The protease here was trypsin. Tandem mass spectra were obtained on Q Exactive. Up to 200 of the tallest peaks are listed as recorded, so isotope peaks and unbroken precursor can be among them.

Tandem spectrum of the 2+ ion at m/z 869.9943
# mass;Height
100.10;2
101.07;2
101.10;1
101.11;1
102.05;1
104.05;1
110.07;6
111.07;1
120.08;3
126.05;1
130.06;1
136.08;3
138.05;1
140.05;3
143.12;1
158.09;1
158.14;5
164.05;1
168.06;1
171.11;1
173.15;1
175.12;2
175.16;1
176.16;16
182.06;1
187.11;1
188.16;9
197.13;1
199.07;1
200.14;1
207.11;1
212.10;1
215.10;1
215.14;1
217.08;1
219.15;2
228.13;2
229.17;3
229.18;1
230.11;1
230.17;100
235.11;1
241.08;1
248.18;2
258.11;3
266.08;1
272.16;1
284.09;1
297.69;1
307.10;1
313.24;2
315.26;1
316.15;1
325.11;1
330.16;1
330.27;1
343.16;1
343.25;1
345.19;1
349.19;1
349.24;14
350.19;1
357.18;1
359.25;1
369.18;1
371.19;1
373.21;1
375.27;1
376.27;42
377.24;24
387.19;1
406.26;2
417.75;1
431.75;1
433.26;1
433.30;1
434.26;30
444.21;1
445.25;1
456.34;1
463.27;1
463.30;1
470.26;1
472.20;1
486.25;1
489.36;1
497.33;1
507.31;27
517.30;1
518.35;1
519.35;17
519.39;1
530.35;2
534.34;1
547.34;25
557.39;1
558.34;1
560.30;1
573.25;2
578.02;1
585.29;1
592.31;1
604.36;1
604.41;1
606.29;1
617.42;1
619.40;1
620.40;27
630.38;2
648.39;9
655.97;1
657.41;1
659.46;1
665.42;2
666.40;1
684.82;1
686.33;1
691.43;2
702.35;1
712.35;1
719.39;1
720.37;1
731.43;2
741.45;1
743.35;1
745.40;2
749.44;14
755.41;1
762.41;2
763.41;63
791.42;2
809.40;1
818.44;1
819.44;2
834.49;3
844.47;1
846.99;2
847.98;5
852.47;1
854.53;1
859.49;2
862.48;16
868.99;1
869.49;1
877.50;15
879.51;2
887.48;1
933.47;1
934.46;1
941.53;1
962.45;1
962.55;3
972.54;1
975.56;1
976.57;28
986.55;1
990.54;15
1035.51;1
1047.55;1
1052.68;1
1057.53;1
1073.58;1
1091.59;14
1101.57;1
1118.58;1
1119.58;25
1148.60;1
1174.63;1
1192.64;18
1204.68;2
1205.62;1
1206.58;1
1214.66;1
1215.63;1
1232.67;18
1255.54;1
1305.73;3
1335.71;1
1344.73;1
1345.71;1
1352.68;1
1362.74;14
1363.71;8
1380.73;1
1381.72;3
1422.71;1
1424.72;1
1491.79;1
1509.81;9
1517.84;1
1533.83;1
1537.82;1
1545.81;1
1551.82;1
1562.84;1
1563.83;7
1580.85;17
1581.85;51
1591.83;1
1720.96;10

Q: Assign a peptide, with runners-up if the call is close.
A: [TMT6plex]-FGITDVQELMK[TMT6plex]
P(correct): 99%
Runners-up: none found

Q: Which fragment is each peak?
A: 101.07 imm(Q), 102.05 imm(E), 104.05 imm(M), 120.08 imm(F), 143.12 internal GI-CO, 171.11 internal GI, 187.11 internal DV-CO, 197.13 internal IT-H2O, 199.07 internal TD-H2O, 200.14 internal VQ-CO, 215.10 internal DV, 215.14 internal IT, 217.08 internal TD, 228.13 internal VQ, 230.11 internal QE-CO, 230.17 intact tag, 258.11 internal QE, 272.16 internal GIT, 316.15 internal TDV, 330.16 internal ITD, 343.16 internal DVQ, 349.24 a1+, 357.18 internal VQE, 359.25 y1-NH3+, 371.19 internal QEL, 376.27 y1+, 377.24 b1+, 387.19 internal GITD, 406.26 a2+, 434.26 b2+, 444.21 internal TDVQ, 470.26 internal VQEL, 472.20 internal DVQE, 507.31 y2+, 519.35 a3+, 547.34 b3+, 620.40 y3+, 630.38 b4-H2O+, 648.39 b4+, 731.43 y4-H2O+, 745.40 b5-H2O+, 749.44 y4+, 763.41 b5+, 834.49 a6+, 844.47 b6-H2O+, 859.49 y5-H2O+, 862.48 b6+, 877.50 y5+, 962.55 a7+, 972.54 b7-H2O+, 976.57 y6+, 990.54 b7+, 1073.58 y7-H2O+, 1091.59 y7+, 1101.57 b8-H2O+, 1119.58 b8+, 1174.63 y8-H2O+, 1192.64 y8+, 1204.68 a9+, 1214.66 b9-H2O+, 1215.63 b9-NH3+, 1232.67 b9+, 1305.73 y9+, 1335.71 a10+, 1344.73 y10-H2O+, 1362.74 y10+, 1363.71 b10+